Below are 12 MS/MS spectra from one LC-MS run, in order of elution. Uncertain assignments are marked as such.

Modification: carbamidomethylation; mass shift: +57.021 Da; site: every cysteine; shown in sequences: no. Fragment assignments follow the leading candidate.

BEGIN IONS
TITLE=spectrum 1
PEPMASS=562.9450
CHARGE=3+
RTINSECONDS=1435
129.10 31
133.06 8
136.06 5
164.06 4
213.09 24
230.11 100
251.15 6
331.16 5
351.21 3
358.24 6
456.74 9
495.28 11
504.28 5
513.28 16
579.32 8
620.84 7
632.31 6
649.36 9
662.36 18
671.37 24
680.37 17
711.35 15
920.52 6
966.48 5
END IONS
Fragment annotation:
ion	m/z
y(1)+	133.06
y(2)-NH3+	213.09
y(2)+	230.11
y(3)+	331.16
PPR internal	351.21
b(3)+	358.24
b(9)-H3PO4++	495.28
b(11)-H3PO4++	579.32
b(13)-H3PO4++	680.37
b(8)+	920.52
Candidates, best first:
* KTKPPRPDS[Phospho]PATTPN, 95%

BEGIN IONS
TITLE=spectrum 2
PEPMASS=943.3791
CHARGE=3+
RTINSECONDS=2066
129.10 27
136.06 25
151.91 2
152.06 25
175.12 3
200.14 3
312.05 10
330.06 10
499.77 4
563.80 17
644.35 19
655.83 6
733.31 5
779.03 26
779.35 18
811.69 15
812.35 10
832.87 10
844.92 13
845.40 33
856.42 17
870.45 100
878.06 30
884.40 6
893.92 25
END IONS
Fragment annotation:
ion	m/z
y(1)+	175.12
b(2)+	200.14
y(9)++	499.77
y(11)++	563.80
y(6)+	644.35
y(13)-H3PO4++	655.83
y(17)-H3PO4++	856.42
y(8)+	870.45
Candidates, best first:
* KAPS[Phospho]AS[Phospho]DSDSKADS[Phospho]DGAKPEPVAMAR, 30%
* KAPS[Phospho]ASDS[Phospho]DSKADS[Phospho]DGAKPEPVAMAR, 20%
* KAPSAS[Phospho]DS[Phospho]DSKADS[Phospho]DGAKPEPVAMAR, 20%
* something unlisted, 30%
Positional isomers that this scan does not fully resolve.

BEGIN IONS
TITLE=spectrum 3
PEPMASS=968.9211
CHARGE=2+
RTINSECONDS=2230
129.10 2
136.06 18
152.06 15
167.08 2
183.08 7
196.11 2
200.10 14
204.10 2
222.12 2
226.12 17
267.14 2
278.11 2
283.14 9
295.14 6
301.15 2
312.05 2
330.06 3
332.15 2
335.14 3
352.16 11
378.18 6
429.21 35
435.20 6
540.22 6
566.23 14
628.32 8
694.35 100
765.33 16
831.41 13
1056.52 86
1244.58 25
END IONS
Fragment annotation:
ion	m/z
b(2)-NH3+	183.08
b(2)+	200.10
y(2)+	204.10
PQ internal	226.12
b(3)-H2O+	283.14
b(3)+	301.15
y(3)+	332.15
y(4)+	429.21
PQHPPA internal	628.32
y(7)+	694.35
y(8)+	831.41
y(10)+	1056.52
y(12)+	1244.58
Candidates, best first:
* AQTS[Phospho]PQGMPQHPPAPQGQ, 98%

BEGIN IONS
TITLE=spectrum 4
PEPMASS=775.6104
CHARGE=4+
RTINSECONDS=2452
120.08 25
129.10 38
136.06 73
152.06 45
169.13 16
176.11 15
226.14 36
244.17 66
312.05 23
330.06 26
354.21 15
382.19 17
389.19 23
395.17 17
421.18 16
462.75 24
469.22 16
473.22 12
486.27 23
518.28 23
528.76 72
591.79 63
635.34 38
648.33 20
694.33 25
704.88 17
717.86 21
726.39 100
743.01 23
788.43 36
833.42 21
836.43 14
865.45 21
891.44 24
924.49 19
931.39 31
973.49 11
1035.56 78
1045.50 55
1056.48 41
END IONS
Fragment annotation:
ion	m/z
imm(F)	120.08
y(1)-H2O+	129.10
y(2)+	244.17
y(3)-H2O+	354.21
b(3)+	382.19
b(7)++	421.18
b(4)+	469.22
y(9)++	518.28
b(6)+	694.33
y(17)-H3PO4++	973.49
y(9)+	1035.56
Candidates, best first:
* MIHSPQM[Oxidation]SQFQSLTHQS[Phospho]PPQQNVQPK, 65%
* MIHSPQM[Oxidation]SQFQS[Phospho]LTHQSPPQQNVQPK, 15%
* MIHSPQM[Oxidation]SQFQSLT[Phospho]HQSPPQQNVQPK, 5%
* something unlisted, 15%
Positional isomers that this scan does not fully resolve.

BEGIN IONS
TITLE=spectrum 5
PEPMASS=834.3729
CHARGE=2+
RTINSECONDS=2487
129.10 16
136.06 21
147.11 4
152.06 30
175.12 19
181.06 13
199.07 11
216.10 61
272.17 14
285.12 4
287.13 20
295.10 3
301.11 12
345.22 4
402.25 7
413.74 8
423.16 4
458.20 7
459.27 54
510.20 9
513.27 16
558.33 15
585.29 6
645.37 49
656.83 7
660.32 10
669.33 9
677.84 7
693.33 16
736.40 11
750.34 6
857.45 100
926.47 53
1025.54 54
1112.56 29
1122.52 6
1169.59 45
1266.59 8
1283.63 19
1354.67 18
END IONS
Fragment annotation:
ion	m/z
y(1)+	175.12
b(2)-NH3+	199.07
b(2)+	216.10
b(3)+	287.13
y(3)+	345.22
y(4)+	402.25
b(5)+	458.20
y(5)+	459.27
y(11)-H3PO4++	513.27
y(6)+	558.33
y(13)-H3PO4++	585.29
y(7)+	645.37
y(15)-H3PO4++	677.84
y(9)+	857.45
y(10)-H3PO4+	926.47
y(11)-H3PO4+	1025.54
y(12)-H3PO4+	1112.56
y(13)-H3PO4+	1169.59
y(14)-H3PO4+	1283.63
y(15)-H3PO4+	1354.67
Candidates, best first:
* SQANGSVS[Phospho]PDSVGGGLR, 99%

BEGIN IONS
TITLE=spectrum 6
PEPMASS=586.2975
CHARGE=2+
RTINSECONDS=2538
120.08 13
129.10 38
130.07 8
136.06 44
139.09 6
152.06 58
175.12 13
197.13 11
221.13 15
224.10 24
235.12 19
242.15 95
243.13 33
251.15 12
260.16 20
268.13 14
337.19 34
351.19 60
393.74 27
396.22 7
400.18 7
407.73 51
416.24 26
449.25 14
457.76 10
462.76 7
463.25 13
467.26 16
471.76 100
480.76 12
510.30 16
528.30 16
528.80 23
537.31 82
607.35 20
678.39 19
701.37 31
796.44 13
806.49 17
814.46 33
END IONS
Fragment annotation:
ion	m/z
PH internal	235.12
y(2)-H2O+	242.15
y(2)-NH3+	243.13
HL internal	251.15
y(2)+	260.16
b(3)-H3PO4+	268.13
b(7)-H3PO4++	351.19
b(4)-H3PO4+	396.22
b(7)++	400.18
b(8)-H3PO4++	407.73
b(5)-H3PO4+	467.26
b(9)-H3PO4++	471.76
y(4)+	510.30
p-H3PO4++	537.31
y(5)+	607.35
y(6)+	678.39
b(7)-H3PO4+	701.37
y(7)+	806.49
b(8)-H3PO4+	814.46
Candidates, best first:
* S[Phospho]PTKAPHLQL, 95%

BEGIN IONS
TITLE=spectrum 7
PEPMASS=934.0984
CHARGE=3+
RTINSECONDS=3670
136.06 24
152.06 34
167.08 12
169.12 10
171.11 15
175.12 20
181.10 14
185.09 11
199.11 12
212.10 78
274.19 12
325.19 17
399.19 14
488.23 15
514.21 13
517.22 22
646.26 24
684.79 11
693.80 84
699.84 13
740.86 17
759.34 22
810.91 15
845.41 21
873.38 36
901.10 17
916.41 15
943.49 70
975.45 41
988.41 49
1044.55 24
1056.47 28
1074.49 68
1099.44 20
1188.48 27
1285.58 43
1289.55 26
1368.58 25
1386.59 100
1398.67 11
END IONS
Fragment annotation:
ion	m/z
PS-H2O internal	167.08
PT-CO internal	171.11
y(1)+	175.12
PT-H2O internal	181.10
PS internal	185.09
PT internal	199.11
PN internal	212.10
y(2)+	274.19
PNL internal	325.19
PTAE internal	399.19
PTAED internal	514.21
y(3)+	517.22
y(4)+	646.26
y(11)-H2O++	684.79
y(11)++	693.80
y(5)+	759.34
y(6)+	873.38
y(17)-H2O++	975.45
y(7)+	988.41
y(8)-H2O+	1099.44
y(9)+	1188.48
y(10)+	1289.55
y(11)-H2O+	1368.58
y(11)+	1386.59
Candidates, best first:
* YPSPPM[Oxidation]GSVSAPNLPTAEDNLEY[Phospho]VR, 80%
* YPSPPMGSVSAP[Oxidation]NLPTAEDNLEY[Phospho]VR, 10%
Positional isomers that this scan does not fully resolve.

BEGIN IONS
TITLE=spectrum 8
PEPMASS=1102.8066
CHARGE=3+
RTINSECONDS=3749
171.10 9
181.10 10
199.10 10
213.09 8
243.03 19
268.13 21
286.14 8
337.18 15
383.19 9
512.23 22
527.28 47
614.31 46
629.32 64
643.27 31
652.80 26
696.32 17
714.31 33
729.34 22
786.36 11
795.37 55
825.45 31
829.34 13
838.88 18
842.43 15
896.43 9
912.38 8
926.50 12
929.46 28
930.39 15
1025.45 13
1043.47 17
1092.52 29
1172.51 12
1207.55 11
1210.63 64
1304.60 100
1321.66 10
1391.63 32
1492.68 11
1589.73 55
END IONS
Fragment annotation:
ion	m/z
PD internal	213.09
SPT-H2O internal	268.13
SPT internal	286.14
b(4)-H3PO4+	383.19
b(5)-H3PO4+	512.23
y(5)+	527.28
y(6)+	614.31
y(12)++	652.80
y(13)++	696.32
y(7)+	729.34
y(15)-H2O++	786.36
y(15)++	795.37
y(16)++	838.88
y(8)+	842.43
y(9)+	929.46
y(10)+	1092.52
y(11)+	1207.55
y(12)+	1304.60
y(13)+	1391.63
y(14)+	1492.68
y(15)+	1589.73
Candidates, best first:
* ALS[Phospho]EEM[Oxidation]ADTLEEGSASPTSPDYSLDSPGPEK, 55%
* ALSEEM[Oxidation]ADT[Phospho]LEEGSASPTSPDYSLDSPGPEK, 15%
* ALSEEM[Oxidation]ADTLEEGS[Phospho]ASPTSPDYSLDSPGPEK, 10%
* something unlisted, 20%
Positional isomers that this scan does not fully resolve.

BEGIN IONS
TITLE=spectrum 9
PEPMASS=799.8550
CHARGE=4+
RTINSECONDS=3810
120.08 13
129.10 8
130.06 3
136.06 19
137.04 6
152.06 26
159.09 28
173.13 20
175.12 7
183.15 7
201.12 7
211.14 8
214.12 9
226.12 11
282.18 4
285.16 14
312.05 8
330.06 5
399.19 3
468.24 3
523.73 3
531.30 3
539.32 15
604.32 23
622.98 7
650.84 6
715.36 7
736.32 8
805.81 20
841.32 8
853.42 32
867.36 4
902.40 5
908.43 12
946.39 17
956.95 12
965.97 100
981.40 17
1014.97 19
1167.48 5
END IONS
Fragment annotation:
ion	m/z
imm(F)	120.08
imm(W)	159.09
LS-CO internal	173.13
y(1)+	175.12
LS internal	201.12
PQ internal	226.12
y(11)-H3PO4++	650.84
y(12)-H3PO4++	715.36
b(8)+	736.32
y(14)-H3PO4++	853.42
b(9)+	867.36
y(14)++	902.40
y(16)-H3PO4++	965.97
b(10)+	981.40
y(16)++	1014.97
b(11)+	1167.48
Candidates, best first:
* ANHGPGMAMNWPQFEEWS[Phospho]ADLNRTLSR as its M+1 isotope, 40%
* ANHGPGMAMNWPQFEEWSADLNRTLS[Phospho]R as its M+1 isotope, 35%
* ANHGPGMAMNWPQFEEWSADLNRT[Phospho]LSR as its M+1 isotope, 15%
Positional isomers that this scan does not fully resolve.

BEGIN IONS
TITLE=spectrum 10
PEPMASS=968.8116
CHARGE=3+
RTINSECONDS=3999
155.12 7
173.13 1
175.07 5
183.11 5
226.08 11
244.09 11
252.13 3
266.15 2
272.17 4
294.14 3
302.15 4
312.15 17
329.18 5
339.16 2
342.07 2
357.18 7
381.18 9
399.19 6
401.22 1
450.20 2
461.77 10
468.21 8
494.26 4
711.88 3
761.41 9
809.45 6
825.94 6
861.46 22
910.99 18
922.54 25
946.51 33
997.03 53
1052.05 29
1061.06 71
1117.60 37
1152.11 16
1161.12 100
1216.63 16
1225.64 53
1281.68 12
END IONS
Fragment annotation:
ion	m/z
b(2)+	175.07
b(3)-H3PO4+	244.09
y(2)+	272.17
SLQ internal	329.18
b(3)+	342.07
b(4)-H3PO4+	357.18
y(7)++	461.77
y(12)++	711.88
y(13)++	761.41
y(6)+	809.45
y(14)++	825.94
y(15)++	861.46
y(16)++	910.99
y(7)+	922.54
y(17)++	946.51
y(18)++	997.03
y(19)-H2O++	1052.05
y(19)++	1061.06
y(20)++	1117.60
y(21)-H2O++	1152.11
y(21)++	1161.12
y(22)-H2O++	1216.63
y(22)++	1225.64
Candidates, best first:
* SSS[Phospho]LESLQTAVAEVTLNGDIPFHRPR, 80%
* SS[Phospho]SLESLQTAVAEVTLNGDIPFHRPR, 10%
Positional isomers that this scan does not fully resolve.

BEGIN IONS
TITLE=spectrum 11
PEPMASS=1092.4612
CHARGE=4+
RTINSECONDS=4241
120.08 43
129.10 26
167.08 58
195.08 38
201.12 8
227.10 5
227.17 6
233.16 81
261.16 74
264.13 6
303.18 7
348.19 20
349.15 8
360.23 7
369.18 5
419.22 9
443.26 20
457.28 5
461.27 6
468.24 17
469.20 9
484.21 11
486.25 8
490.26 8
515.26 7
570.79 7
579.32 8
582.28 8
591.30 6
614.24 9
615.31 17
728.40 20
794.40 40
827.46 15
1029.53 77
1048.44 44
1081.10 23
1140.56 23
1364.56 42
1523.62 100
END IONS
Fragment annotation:
ion	m/z
imm(F)	120.08
y(1)-H2O+	129.10
VT internal	201.12
a(2)+	233.16
b(2)+	261.16
y(3)+	348.19
b(3)+	360.23
DGVP internal	369.18
y(4)+	419.22
b(4)-H2O+	443.26
b(4)+	461.27
y(5)+	490.26
y(11)++	579.32
y(6)+	591.30
b(7)-H2O+	728.40
b(8)-H2O+	827.46
y(10)+	1029.53
Candidates, best first:
* FIVTLDGVPS[Phospho]PPGYM[Oxidation]S[Phospho]DQEEDMCFEGMKPVNQTAASNK as its M+1 isotope, 15%
* FIVTLDGVPS[Phospho]PPGY[Phospho]MSDQEEDMCFEGM[Oxidation]KPVNQTAASNK as its M+1 isotope, 10%
* FIVTLDGVPS[Phospho]PPGY[Phospho]MSDQEEDM[Oxidation]CFEGMKPVNQTAASNK as its M+1 isotope, 10%
* FIVTLDGVPS[Phospho]PPGY[Phospho]M[Oxidation]SDQEEDMCFEGMKPVNQTAASNK as its M+1 isotope, 10%
* something unlisted, 55%
Positional isomers that this scan does not fully resolve.

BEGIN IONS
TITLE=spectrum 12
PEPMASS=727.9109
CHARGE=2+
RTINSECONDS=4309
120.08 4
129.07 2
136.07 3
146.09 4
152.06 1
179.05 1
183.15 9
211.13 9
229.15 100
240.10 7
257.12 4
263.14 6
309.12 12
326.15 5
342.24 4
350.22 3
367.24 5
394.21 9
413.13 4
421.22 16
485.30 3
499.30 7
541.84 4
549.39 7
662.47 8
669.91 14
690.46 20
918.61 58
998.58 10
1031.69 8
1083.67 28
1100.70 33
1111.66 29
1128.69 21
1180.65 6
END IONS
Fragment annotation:
ion	m/z
y(2)+	229.15
b(2)-NH3+	240.10
b(2)+	257.12
b(3)-H3PO4+	326.15
y(3)+	342.24
PLR internal	367.24
PLRPII internal	690.46
y(8)+	918.61
y(9)+	1031.69
b(10)-H3PO4+	1128.69
Candidates, best first:
* QQS[Phospho]LPLRPIIPL, 85%
* something unlisted, 15%

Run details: Sample from Homo sapiens. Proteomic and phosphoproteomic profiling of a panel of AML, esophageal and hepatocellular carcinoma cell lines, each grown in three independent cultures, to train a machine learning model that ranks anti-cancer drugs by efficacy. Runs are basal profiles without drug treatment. Conditions of this sample: material: cancer cell line. Enzyme: trypsin. The instrument in this experiment was Q Exactive Plus.